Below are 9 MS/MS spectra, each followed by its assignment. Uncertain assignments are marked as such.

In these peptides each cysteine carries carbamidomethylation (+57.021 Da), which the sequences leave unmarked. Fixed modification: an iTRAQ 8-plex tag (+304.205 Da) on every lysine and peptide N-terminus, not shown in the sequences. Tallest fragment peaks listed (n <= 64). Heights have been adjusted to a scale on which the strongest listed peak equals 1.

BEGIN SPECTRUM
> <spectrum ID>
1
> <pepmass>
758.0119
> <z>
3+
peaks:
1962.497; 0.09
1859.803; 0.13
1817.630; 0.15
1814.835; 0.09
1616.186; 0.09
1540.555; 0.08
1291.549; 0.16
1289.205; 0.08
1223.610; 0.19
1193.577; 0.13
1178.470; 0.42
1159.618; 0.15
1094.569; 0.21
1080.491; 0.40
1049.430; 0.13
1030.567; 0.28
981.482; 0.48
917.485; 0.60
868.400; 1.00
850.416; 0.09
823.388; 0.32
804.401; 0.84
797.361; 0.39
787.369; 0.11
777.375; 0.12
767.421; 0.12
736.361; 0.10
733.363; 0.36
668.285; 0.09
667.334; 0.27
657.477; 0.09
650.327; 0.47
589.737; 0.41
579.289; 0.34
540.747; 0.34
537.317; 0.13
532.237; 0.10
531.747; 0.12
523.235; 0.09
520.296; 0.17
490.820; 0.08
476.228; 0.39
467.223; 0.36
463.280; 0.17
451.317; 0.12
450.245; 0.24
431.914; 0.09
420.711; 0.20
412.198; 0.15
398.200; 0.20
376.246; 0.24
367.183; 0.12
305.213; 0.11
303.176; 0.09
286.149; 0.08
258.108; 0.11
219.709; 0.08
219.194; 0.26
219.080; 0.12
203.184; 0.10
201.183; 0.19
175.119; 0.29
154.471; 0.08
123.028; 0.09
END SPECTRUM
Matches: {"ASGM(ox)S(ph)SQELLAM(ox)AEFQR": "60%", "ASGM(ox)SS(ph)QELLAM(ox)AEFQR": "40%"}
Interpreted peaks (best match): 175.119 (y1); 219.080 (internal AM(ox)); 258.108 (internal QE); 286.149 (y2-NH3); 303.176 (y2); 305.213 (intact tag); 376.246 (b1); 450.245 (y3); 463.280 (b2); 579.289 (y4); 650.327 (y5); 667.334 (b4); 733.363 (y6-CH4SO); 736.361 (b5-H3PO4); 797.361 (y6); 804.401 (y7-CH4SO); 823.388 (b6-H3PO4); 868.400 (y7); 917.485 (y8-CH4SO); 981.482 (y8); 1030.567 (y9-CH4SO); 1049.430 (b7); 1080.491 (b8-H3PO4); 1094.569 (y9); 1159.618 (y10-CH4SO); 1178.470 (b8); 1193.577 (b9-H3PO4); 1223.610 (y10); 1291.549 (b9)

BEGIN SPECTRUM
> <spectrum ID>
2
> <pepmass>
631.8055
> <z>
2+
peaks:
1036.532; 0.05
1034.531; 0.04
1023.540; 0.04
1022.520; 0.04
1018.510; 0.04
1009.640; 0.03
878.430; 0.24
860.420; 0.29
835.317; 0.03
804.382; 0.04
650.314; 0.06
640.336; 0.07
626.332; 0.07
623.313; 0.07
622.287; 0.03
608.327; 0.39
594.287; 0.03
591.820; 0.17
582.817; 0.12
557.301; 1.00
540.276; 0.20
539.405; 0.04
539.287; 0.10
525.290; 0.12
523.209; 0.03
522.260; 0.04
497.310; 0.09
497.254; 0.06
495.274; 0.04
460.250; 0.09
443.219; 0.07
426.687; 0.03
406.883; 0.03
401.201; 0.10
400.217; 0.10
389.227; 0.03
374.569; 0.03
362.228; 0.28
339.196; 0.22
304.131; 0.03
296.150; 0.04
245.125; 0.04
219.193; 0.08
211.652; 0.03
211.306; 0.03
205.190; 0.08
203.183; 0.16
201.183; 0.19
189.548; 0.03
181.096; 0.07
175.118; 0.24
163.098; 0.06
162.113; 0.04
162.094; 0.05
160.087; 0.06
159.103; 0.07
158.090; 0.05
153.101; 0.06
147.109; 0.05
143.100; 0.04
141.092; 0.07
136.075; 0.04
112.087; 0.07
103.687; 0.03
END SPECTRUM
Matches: {"GYT(ph)PPTSR": "99%"}
Interpreted peaks: 112.087 (imm(R-NH3)); 136.075 (imm(Y)); 158.090 (y1-NH3); 175.118 (y1); 245.125 (y2-NH3); 443.219 (y4-NH3); 460.250 (y4); 525.290 (b2); 539.287 (y5-H2O); 540.276 (y5-NH3); 557.301 (y5); 582.817 (p-H3PO4^2+); 608.327 (b3-H3PO4); 640.336 (y6-H3PO4)

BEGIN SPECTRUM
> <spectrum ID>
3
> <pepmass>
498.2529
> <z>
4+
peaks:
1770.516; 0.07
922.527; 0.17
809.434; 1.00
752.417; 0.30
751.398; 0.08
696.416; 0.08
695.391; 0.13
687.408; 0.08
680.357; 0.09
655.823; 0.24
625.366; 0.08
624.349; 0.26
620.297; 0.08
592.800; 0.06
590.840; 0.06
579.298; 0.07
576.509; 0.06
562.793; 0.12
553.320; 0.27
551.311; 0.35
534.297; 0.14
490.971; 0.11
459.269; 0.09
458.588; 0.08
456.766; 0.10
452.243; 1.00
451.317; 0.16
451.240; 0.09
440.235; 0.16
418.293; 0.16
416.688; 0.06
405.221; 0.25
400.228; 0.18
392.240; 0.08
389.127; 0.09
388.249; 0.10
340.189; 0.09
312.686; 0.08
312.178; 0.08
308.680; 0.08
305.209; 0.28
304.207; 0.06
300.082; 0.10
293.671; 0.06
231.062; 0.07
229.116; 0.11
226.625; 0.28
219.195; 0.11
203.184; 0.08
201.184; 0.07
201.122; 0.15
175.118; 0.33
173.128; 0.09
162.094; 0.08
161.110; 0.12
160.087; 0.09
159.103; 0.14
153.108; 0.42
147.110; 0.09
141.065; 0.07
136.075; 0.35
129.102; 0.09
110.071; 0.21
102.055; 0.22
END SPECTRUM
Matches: {"M(ox)VEADDSLGGAAIQHR": "99%"}
Interpreted peaks: 102.055 (imm(E)); 110.071 (imm(H)); 173.128 (internal SL-CO); 175.118 (y1); 201.122 (internal SL); 229.116 (internal VE); 231.062 (internal DD); 305.209 (intact tag); 312.178 (y2); 312.686 (y5^2+); 389.127 (internal ADDS); 405.221 (y8^2+); 440.235 (y3); 452.243 (b1); 551.311 (b2); 553.320 (y4); 562.793 (y11^2+); 620.297 (y12^2+); 624.349 (y5); 655.823 (y13^2+); 680.357 (b3); 695.391 (y6); 751.398 (b4); 752.417 (y7); 809.434 (y8); 922.527 (y9)

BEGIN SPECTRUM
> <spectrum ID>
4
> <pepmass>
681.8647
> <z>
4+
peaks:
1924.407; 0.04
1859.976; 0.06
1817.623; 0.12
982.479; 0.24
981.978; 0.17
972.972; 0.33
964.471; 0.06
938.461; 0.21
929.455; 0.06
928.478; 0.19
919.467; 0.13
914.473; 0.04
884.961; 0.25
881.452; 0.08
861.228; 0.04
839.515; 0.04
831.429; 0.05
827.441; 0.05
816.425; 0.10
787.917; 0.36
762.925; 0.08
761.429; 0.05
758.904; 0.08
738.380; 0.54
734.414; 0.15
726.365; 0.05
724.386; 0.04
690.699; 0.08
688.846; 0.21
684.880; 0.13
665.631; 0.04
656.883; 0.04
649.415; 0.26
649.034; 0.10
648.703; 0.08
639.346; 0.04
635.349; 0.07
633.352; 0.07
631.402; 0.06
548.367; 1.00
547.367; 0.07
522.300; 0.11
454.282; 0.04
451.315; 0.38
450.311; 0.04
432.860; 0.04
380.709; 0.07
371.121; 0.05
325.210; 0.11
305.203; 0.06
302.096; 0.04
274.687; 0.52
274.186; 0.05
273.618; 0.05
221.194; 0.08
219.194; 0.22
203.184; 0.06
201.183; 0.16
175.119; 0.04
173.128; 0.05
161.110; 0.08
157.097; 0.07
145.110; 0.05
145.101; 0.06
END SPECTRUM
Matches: unidentified

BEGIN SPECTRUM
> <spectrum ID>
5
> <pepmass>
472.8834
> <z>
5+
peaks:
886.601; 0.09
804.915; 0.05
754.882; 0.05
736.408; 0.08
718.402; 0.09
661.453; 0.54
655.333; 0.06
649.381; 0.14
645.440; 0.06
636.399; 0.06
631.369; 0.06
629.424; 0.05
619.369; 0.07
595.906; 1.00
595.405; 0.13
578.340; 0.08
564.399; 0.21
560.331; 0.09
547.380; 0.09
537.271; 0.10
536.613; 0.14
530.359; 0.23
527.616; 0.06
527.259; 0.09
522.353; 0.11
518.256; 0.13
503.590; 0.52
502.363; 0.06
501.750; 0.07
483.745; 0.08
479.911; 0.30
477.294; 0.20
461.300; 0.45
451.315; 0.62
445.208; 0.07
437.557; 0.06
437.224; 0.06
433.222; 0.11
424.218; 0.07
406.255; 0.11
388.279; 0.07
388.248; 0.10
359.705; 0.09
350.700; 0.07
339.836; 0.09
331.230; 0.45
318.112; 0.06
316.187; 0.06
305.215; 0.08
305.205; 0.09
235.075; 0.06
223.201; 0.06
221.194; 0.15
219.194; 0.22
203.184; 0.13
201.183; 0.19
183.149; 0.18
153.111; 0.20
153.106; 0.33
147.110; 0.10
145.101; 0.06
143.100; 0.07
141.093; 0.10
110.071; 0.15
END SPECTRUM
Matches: {"TATASM(ox)TSVPKPLK": "99%"}
Interpreted peaks: 305.215 (intact tag); 331.230 (y3^2+); 406.255 (b1); 451.315 (y1); 477.294 (b2); 547.380 (y4^2+); 560.331 (b3-H2O); 564.399 (y2); 578.340 (b3); 595.906 (y5^2+); 629.424 (internal VPK); 631.369 (b4-H2O); 645.440 (y6^2+); 649.381 (b4); 661.453 (y3); 718.402 (b5-H2O); 736.408 (b5)

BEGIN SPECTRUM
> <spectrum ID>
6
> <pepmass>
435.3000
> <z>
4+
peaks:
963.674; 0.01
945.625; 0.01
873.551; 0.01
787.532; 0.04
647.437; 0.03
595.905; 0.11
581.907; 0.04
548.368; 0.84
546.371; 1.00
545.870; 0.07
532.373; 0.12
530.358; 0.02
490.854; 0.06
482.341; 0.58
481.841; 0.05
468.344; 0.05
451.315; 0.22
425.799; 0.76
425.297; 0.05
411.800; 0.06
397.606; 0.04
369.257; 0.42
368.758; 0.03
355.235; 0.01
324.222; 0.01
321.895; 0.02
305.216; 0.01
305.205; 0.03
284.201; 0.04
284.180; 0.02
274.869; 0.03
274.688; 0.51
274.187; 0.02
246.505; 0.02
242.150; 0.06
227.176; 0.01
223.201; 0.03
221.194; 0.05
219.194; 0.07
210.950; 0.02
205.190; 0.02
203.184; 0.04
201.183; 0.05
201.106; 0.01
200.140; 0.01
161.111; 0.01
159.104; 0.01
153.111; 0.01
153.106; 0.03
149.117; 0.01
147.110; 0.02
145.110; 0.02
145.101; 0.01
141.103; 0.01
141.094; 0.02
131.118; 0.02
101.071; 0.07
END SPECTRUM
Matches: {"KILQVPK": "99%"}
Interpreted peaks: 101.071 (imm(Q)); 227.176 (internal IL); 242.150 (internal LQ); 274.688 (y2^2+); 305.216 (intact tag); 324.222 (y3^2+); 355.235 (internal ILQ); 369.257 (b1^2+); 425.799 (b2^2+); 451.315 (y1); 482.341 (b3^2+); 530.358 (y2-H2O); 546.371 (b4^2+); 548.368 (y2); 595.905 (b5^2+); 647.437 (y3); 963.674 (b3)

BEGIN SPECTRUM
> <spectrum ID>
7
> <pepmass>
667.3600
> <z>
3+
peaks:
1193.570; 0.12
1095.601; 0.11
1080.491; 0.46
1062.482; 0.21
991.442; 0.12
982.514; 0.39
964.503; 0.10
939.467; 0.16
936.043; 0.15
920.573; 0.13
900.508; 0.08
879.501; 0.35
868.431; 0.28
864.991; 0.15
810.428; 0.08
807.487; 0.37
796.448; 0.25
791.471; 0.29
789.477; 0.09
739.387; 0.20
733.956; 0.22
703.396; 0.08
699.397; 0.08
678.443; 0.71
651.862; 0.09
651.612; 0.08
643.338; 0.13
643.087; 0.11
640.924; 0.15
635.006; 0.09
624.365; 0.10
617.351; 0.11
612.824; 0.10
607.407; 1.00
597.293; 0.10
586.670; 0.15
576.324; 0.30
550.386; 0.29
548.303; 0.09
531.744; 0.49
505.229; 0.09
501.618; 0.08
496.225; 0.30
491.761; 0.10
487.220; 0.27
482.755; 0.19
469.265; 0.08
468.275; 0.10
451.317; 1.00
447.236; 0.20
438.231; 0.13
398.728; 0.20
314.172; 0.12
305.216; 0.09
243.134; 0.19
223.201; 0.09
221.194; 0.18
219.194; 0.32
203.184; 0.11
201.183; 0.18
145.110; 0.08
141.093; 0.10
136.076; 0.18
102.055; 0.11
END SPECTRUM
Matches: {"YTAS(ph)TTALEAGVK": "55%", "YT(ph)ASTTALEAGVK": "30%", "YTAST(ph)TALEAGVK": "10%"}
Interpreted peaks (best match): 102.055 (imm(E)); 136.076 (imm(Y)); 243.134 (internal LE); 305.216 (intact tag); 314.172 (internal ALE); 451.317 (y1); 468.275 (b1); 550.386 (y2); 607.407 (y3); 678.443 (y4); 789.477 (y5-H2O); 807.487 (y5); 810.428 (b5-H3PO4); 920.573 (y6); 982.514 (b7-H3PO4); 991.442 (b6-H2O); 1062.482 (b7-H2O); 1080.491 (b7); 1095.601 (b8-H3PO4); 1193.570 (b8)

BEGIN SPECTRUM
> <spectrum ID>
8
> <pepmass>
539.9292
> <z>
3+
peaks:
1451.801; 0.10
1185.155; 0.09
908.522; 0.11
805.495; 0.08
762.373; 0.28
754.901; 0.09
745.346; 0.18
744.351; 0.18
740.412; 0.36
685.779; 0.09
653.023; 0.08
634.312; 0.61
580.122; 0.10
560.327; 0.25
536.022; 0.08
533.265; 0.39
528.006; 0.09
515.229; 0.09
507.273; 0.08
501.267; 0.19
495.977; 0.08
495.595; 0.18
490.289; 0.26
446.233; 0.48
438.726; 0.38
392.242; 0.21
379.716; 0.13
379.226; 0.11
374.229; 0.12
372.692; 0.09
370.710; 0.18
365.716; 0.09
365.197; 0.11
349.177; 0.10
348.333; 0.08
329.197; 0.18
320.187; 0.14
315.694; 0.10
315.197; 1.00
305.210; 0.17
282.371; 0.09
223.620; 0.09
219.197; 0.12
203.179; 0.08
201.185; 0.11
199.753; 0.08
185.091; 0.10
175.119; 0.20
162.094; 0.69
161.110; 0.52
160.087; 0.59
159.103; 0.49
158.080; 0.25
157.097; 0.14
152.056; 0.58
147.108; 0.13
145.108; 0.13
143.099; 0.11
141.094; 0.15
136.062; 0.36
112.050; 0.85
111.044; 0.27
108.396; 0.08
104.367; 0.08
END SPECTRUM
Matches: {"SVS(ph)PTQTSPSSR": "98%"}
Interpreted peaks: 175.119 (y1); 223.620 (y4^2+); 305.210 (intact tag); 349.177 (y3); 392.242 (b1); 446.233 (y4); 507.273 (p-H3PO4^3+); 533.265 (y5); 560.327 (b3-H3PO4); 634.312 (y6); 744.351 (y7-H2O); 745.346 (y7-NH3); 762.373 (y7)

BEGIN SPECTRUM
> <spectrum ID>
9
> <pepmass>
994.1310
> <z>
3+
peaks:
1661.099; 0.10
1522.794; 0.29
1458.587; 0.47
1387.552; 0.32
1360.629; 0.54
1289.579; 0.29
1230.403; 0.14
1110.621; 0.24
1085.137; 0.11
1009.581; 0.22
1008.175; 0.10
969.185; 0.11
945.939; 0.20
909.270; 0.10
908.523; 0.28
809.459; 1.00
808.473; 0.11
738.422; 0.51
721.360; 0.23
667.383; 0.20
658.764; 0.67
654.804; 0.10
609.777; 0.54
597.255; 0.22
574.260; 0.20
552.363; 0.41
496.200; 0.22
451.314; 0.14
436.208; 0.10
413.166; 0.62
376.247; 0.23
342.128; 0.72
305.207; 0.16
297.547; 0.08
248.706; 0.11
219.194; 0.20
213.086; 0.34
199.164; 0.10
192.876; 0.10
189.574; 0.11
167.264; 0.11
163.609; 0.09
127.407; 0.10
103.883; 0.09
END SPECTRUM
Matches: {"ATEDS(ph)QDNAAAPDEATTVAADTK": "98%"}
Interpreted peaks: 213.086 (internal PD); 305.207 (intact tag); 342.128 (internal PDE); 376.247 (b1); 413.166 (internal APDE); 451.314 (y1); 552.363 (y2); 667.383 (y3); 721.360 (b4); 738.422 (y4); 809.459 (y5); 908.523 (y6); 1009.581 (y7); 1110.621 (y8); 1289.579 (b10-H3PO4); 1360.629 (b11-H3PO4); 1387.552 (b10); 1458.587 (b11); 1522.794 (y12)

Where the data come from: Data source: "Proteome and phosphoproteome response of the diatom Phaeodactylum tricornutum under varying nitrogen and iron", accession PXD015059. Sampled organism(s): Phaeodactylum tricornutum. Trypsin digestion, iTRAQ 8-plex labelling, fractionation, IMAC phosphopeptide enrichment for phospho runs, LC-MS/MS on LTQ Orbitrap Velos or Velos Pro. These spectra were measured on LTQ Orbitrap Velos.